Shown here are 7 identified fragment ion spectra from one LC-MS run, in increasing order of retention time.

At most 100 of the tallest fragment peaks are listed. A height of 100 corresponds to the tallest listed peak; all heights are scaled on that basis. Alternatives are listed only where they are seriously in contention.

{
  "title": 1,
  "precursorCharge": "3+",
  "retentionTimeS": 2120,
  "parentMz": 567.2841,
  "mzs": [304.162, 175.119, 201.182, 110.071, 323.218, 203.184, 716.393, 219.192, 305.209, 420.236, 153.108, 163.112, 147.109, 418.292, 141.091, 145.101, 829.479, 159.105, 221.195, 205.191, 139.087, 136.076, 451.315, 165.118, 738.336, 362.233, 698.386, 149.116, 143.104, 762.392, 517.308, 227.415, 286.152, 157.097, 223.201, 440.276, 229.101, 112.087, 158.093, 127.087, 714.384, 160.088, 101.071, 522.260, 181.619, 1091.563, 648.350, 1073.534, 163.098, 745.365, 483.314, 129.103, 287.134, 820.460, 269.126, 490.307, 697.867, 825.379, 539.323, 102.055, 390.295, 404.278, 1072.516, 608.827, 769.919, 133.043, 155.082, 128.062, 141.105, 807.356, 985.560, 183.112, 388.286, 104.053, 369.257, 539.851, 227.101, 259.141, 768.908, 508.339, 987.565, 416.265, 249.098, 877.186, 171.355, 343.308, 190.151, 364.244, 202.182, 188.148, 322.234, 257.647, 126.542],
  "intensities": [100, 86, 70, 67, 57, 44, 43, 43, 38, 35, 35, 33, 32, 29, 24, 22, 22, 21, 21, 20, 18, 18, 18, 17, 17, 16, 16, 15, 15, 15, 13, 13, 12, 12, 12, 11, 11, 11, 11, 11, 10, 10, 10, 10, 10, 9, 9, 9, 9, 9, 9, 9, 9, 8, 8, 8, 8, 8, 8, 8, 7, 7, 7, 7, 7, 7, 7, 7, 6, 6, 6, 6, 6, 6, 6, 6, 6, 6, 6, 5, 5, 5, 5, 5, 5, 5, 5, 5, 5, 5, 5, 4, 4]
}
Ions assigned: 175.119 y1 +R, 416.265 y3 +LQ, 517.308 y4 +T, 648.350 y5 +M, 762.392 y6 +N, 362.233 b1 +[iTRAQ8plex]-G, 522.260 b2 +C[Carbamidomethyl], 738.336 b4 +TD, 825.379 b5 +S, 158.093 y1-NH3, 286.152 y2-NH3, 745.365 y6-NH3, 807.356 b5-H2O, 101.071 imm(Q), 104.053 imm(M), 112.087 imm(R-NH3), 133.043 imm(C(cam))
Match: [iTRAQ8plex]-GC[Carbamidomethyl]TDSLNMTLQR
P(correct): 90%
Runners-up: nothing close
PTMs: an iTRAQ 8-plex tag on the N-terminus and carbamidomethylation on C2
Precursor mass error: -1.8 ppm
Bond coverage: 9 of 11
From protein: PDZ and LIM domain 5 (PDLIM5, A0A452DY60)
Location: 72-83
Order not shown by the fragments: T3-D4, L10-Q11

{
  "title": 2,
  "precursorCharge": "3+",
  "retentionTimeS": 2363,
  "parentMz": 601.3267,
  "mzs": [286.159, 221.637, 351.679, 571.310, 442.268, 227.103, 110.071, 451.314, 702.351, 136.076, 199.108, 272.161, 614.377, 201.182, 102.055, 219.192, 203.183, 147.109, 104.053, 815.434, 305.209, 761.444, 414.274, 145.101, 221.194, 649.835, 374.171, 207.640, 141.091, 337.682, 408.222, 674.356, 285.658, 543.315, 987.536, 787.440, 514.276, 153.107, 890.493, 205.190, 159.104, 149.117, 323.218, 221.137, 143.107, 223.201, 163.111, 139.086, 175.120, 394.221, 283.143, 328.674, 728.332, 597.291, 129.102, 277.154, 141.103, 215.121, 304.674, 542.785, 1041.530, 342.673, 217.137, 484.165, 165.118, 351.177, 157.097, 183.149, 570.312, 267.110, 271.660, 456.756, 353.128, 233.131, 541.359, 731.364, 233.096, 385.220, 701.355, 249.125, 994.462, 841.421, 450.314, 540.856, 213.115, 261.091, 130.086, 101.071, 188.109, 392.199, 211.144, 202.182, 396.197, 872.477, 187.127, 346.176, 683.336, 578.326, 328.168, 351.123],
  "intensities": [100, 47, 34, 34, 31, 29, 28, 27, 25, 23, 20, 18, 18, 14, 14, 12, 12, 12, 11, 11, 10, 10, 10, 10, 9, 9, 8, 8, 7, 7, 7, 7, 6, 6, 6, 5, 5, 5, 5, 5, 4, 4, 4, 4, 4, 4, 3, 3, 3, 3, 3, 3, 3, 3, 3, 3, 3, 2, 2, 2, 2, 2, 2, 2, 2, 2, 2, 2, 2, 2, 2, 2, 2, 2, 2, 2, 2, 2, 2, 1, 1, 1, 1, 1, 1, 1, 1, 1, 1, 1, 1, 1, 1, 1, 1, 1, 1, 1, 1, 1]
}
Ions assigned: 451.314 y1 +K[iTRAQ8plex], 614.377 y2 +Y, 761.444 y3 +F, 890.493 y4 +E, 987.536 y5 +P, 442.268 b1 +[iTRAQ8plex]-H, 221.637 b1^2, 571.310 b2 +E, 286.159 b2^2, 702.351 b3 +M, 351.679 b3^2, 815.434 b4 +L, 408.222 b4^2, 1041.530 b6 +PE, 872.477 y4-H2O, 277.154 b2-H2O^2, 342.673 b3-H2O^2, 414.274 a1, 543.315 a2, 674.356 a3, 787.440 a4, 183.149 int. LP-CO, 199.108 int. PE-CO, 211.144 int. LP, 227.103 int. PE, 233.096 int. EM-CO, 261.091 int. EM, 374.171 int. EML, 102.055 imm(E), 104.053 imm(M), 110.071 imm(H), 136.076 imm(Y), 305.209 whole tag
Match: [iTRAQ8plex]-HEMLPEFYK[iTRAQ8plex]
P(correct): 99%
Runners-up: nothing close
PTMs: an iTRAQ 8-plex tag on the N-terminus and an iTRAQ 8-plex tag on K9
Precursor mass error: -6.2 ppm
Bond coverage: 8 of 8
Order not shown by the fragments: none

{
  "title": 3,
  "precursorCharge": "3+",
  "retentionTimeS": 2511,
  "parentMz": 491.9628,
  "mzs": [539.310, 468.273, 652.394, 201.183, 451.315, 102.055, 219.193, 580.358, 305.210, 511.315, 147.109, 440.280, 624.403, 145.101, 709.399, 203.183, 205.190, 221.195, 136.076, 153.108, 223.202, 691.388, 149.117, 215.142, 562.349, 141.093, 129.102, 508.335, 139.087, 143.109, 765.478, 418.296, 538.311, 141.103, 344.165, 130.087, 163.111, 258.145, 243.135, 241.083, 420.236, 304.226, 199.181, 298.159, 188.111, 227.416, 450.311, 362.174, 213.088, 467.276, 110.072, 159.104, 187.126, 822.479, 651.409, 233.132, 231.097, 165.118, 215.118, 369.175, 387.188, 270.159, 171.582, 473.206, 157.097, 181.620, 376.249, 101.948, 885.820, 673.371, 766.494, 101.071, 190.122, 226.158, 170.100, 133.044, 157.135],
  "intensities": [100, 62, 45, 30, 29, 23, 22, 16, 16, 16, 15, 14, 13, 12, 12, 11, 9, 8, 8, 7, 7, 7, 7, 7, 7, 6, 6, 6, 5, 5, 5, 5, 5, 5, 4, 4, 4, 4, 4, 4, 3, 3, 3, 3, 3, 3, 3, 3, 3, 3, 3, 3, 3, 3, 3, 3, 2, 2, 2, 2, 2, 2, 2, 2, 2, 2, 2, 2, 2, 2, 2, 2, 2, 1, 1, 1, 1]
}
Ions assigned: 451.315 y1 +K[iTRAQ8plex], 226.158 y1^2, 580.358 y2 +E, 709.399 y3 +E, 822.479 y4 +L, 468.273 b1 +[iTRAQ8plex]-Y, 539.310 b2 +A, 652.394 b3 +L, 765.478 b4 +L, 562.349 y2-H2O, 691.388 y3-H2O, 440.280 a1, 511.315 a2, 624.403 a3, 243.135 int. LE, 102.055 imm(E), 136.076 imm(Y), 305.210 whole tag
Match: [iTRAQ8plex]-YALLEEK[iTRAQ8plex]
P(correct): 99%
Runners-up: nothing close
PTMs: an iTRAQ 8-plex tag on the N-terminus and an iTRAQ 8-plex tag on K7
Precursor mass error: -2.3 ppm
Bond coverage: 6 of 6
Order not shown by the fragments: none

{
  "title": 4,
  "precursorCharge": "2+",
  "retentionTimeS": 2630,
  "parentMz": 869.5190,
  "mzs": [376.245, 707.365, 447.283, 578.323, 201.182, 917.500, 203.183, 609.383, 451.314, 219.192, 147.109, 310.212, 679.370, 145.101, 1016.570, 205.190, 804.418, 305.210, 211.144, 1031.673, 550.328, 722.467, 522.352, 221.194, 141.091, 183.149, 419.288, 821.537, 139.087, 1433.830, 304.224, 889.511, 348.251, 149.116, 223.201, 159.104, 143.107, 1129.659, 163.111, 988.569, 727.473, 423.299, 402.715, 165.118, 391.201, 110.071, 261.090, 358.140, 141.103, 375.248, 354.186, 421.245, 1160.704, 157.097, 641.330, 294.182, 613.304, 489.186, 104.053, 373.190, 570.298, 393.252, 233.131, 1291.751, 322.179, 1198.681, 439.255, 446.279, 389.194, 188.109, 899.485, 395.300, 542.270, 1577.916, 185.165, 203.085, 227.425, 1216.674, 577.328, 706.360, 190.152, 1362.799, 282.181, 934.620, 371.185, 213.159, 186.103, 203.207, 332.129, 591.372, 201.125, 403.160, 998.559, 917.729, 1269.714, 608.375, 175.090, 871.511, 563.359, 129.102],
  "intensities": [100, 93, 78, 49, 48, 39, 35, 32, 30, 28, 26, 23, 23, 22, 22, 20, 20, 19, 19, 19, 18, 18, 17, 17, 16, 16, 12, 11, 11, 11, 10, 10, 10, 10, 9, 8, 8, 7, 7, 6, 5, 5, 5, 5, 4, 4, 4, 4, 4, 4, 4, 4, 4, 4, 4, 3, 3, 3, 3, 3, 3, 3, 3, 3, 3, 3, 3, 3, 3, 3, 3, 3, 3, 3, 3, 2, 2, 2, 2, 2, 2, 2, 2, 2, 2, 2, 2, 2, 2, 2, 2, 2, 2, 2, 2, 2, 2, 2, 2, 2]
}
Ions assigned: 451.314 y1 +K[iTRAQ8plex], 522.352 y2 +A, 609.383 y3 +S, 722.467 y4 +I, 821.537 y5 +V, 934.620 y6 +I, 1031.673 y7 +P, 1160.704 y8 +E, 1291.751 y9 +M, 1362.799 y10 +A, 376.245 b1 +[iTRAQ8plex]-A, 447.283 b2 +A, 578.323 b3 +M, 707.365 b4 +E, 804.418 b5 +P, 917.500 b6 +I, 1016.570 b7 +V, 1129.659 b8 +I, 1216.674 b9 +S, 591.372 y3-H2O, 899.485 b6-H2O, 998.559 b7-H2O, 1198.681 b9-H2O, 1269.714 b10-H2O, 348.251 a1, 419.288 a2, 550.328 a3, 679.370 a4, 889.511 a6, 988.569 a7, 175.090 int. AM-CO, 183.149 int. PI-CO, 185.165 int. IV-CO, 203.085 int. AM, 211.144 int. PI, 213.159 int. IV, 261.090 int. ME, 310.212 int. PIV, 358.140 int. MEP, 439.255 int. EPIV, 104.053 imm(M), 305.210 whole tag
Match: [iTRAQ8plex]-AAMEPIVISAK[iTRAQ8plex]
P(correct): 99%
Runners-up: nothing close
PTMs: an iTRAQ 8-plex tag on the N-terminus and an iTRAQ 8-plex tag on K11
Precursor mass error: -4.9 ppm
Bond coverage: 10 of 10
Order not shown by the fragments: none

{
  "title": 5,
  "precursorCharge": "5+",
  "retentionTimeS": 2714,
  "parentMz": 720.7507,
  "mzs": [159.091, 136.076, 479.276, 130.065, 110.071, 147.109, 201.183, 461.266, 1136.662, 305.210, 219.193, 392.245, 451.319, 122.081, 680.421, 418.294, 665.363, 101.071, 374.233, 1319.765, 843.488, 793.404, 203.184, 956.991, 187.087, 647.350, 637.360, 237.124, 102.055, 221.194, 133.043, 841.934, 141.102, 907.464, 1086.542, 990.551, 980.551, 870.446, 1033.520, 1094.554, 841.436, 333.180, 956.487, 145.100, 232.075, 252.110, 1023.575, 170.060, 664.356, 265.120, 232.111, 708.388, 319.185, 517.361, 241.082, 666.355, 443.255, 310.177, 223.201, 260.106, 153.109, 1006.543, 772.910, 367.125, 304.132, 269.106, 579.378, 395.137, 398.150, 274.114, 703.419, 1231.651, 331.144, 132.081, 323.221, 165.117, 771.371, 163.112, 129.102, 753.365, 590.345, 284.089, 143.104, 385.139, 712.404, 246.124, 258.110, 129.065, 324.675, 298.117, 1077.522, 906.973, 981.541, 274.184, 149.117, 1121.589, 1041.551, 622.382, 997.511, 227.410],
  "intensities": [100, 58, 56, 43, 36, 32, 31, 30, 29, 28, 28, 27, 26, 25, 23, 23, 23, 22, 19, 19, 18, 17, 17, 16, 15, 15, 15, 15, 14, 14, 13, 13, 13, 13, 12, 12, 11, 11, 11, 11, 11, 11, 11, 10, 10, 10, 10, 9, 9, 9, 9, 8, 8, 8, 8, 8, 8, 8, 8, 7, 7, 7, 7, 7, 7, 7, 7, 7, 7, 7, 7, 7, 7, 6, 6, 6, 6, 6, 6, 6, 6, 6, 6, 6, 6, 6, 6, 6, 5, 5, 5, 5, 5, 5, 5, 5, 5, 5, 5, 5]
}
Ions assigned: 451.319 y1 +K[iTRAQ8plex], 579.378 y2 +Q, 680.421 y3 +T, 843.488 y4 +Y, 980.551 y5 +H, 1231.651 y7 +HN, 708.388 y9^2 +AL, 772.910 y10^2 +E, 841.436 y11^2 +H, 956.487 y13^2 +VM, 392.245 b1 +[iTRAQ8plex]-S, 479.276 b2 +S, 665.363 b3 +W, 793.404 b4 +Q, 664.356 y8-NH3^2, 997.511 y14-NH3^2, 1077.522 y15-NH3^2, 461.266 b2-H2O, 647.350 b3-H2O, 637.360 a3, 331.144 int. AC[Carbamidomethyl]V, 395.137 int. YAC[Carbamidomethyl], 398.150 int. MHE, 101.071 imm(Q), 102.055 imm(E), 110.071 imm(H), 133.043 imm(C(cam)), 136.076 imm(Y), 159.091 imm(W), 305.210 whole tag, 841.934 y11^2 13C, 956.991 y13^2 13C
Match: [iTRAQ8plex]-SSWQEGDTYAC[Carbamidomethyl]VVMHEALHNHYTQK[iTRAQ8plex]
P(correct): 99%
Runners-up: nothing close
PTMs: an iTRAQ 8-plex tag on the N-terminus, carbamidomethylation on C11 and an iTRAQ 8-plex tag on K25
Precursor mass error: -0.3 ppm
Bond coverage: 14 of 24
Order not shown by the fragments: E5-V12, V13-M14, A17-L18, H19-N20

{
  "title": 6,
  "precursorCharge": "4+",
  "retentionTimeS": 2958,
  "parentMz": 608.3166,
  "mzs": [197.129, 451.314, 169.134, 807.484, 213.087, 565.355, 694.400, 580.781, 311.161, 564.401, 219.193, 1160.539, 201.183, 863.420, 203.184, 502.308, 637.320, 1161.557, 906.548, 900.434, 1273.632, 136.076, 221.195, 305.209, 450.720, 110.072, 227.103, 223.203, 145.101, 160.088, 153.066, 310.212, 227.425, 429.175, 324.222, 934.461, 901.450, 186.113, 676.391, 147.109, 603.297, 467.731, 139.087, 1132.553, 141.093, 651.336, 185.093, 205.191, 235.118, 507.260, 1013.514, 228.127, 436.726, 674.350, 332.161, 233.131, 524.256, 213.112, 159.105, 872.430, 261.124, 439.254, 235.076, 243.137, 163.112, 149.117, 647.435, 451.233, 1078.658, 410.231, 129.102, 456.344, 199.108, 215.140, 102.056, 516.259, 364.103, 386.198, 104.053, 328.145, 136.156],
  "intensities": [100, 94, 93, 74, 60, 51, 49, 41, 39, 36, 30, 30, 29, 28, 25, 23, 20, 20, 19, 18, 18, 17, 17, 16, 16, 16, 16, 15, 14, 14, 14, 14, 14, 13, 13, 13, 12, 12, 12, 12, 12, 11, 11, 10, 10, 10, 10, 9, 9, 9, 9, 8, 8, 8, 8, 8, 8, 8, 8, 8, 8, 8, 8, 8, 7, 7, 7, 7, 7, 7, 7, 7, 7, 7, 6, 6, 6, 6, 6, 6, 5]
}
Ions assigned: 451.314 y1 +K[iTRAQ8plex], 564.401 y2 +L, 261.124 b2 +[Acetyl]-AF, 651.336 b5 +PHR, 863.420 b7 +PD, 934.461 b8 +A, 467.731 b8^2, 516.259 b9^2 +P, 1160.539 b10 +E, 580.781 b10^2, 1273.632 b11 +L, 637.320 b11^2, 647.435 y3-CH4SO, 694.400 y3-NH3, 507.260 b9-H2O^2, 233.131 a2, 1132.553 a10, 603.297 int. PHRPD, 102.056 imm(E), 104.053 imm(M), 110.072 imm(H)
Match: [Acetyl]-AFPHRPDAPELPDFSM[Oxidation]LK[iTRAQ8plex]
P(correct): 99%
Runners-up: nothing close
PTMs: acetylation on the N-terminus, oxidation on M16 and an iTRAQ 8-plex tag on K18
Precursor mass error: +0.7 ppm
Bond coverage: 9 of 17
From protein: VPS33B late endosome and lysosome associated (VPS33B, A0A452EGX5)
Location: 2-19
Order not shown by the fragments: A1-F2, P3-R5, P6-D7, P12-M16

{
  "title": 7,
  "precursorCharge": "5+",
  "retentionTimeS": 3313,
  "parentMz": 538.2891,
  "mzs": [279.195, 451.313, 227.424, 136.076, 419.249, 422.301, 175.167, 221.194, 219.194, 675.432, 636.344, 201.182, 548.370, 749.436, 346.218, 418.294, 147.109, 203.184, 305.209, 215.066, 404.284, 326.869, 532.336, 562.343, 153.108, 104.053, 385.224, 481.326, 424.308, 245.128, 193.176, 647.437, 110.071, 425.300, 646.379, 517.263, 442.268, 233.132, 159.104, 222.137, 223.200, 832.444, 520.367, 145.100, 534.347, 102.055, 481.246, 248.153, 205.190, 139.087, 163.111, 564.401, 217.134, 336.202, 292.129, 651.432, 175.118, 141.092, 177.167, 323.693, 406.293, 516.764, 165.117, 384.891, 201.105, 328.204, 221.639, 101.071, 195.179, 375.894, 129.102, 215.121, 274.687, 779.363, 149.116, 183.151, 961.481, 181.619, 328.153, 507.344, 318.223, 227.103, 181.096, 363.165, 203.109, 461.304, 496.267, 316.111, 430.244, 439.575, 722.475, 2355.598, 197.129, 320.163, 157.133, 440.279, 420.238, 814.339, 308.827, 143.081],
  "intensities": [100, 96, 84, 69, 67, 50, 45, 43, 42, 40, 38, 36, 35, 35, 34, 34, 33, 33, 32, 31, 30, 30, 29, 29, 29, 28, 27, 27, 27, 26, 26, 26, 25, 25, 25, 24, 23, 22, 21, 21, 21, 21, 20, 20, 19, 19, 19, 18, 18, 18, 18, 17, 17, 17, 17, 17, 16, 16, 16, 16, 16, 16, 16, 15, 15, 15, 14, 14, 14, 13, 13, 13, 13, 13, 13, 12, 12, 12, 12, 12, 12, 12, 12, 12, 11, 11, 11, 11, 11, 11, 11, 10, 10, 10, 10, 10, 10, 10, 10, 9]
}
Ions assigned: 451.313 y1 +K[iTRAQ8plex], 651.432 y3 +LS, 722.475 y4 +A, 419.249 b1 +[iTRAQ8plex]-N, 532.336 b2 +I, 646.379 b3 +N, 832.444 b5 +AD, 961.481 b6 +E, 101.071 imm(Q), 102.055 imm(E), 104.053 imm(M), 136.076 imm(Y), 305.209 whole tag
Match: [iTRAQ8plex]-NINADEAAAMGAVYQAAALSK[iTRAQ8plex]
P(correct): 90%
Runners-up: nothing close
PTMs: an iTRAQ 8-plex tag on the N-terminus and an iTRAQ 8-plex tag on K21
Precursor mass error: -4.4 ppm
Bond coverage: 8 of 20
Order not shown by the fragments: A4-D5, A7-A17, L19-S20

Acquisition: The sample was sourced from Capra hircus. Sample details: strain: Anhui white goat; material: ovary; itraq mix: prepubertal and pubertal ovaries. The proteins were cleaved with trypsin. Instrument = Q Exactive HF.